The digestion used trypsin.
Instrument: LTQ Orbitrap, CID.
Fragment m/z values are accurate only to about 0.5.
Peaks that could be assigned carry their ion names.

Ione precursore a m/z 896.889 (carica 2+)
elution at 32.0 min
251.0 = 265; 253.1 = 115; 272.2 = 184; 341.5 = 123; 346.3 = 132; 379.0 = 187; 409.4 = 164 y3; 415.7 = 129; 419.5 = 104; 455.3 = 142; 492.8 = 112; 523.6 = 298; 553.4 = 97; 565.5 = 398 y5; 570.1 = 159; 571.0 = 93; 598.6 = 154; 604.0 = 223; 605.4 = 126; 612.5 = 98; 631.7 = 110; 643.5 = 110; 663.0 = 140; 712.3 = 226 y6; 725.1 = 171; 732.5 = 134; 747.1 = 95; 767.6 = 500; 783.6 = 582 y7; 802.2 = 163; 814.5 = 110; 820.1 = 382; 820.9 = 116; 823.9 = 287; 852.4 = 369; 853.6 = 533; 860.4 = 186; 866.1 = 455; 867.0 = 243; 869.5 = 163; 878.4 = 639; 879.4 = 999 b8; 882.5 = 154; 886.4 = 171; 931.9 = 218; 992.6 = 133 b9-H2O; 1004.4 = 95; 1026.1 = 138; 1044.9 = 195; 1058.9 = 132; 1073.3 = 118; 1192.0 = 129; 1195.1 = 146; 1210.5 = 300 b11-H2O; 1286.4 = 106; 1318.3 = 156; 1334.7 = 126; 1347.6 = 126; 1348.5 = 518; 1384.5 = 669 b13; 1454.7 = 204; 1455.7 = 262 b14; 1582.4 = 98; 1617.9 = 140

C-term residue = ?
Arginine, R.

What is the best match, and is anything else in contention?
1. EETDTTSDMAFGVAYR (confidence 99%)

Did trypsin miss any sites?
Zero missed sites.

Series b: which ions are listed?
b8, b13 and b14.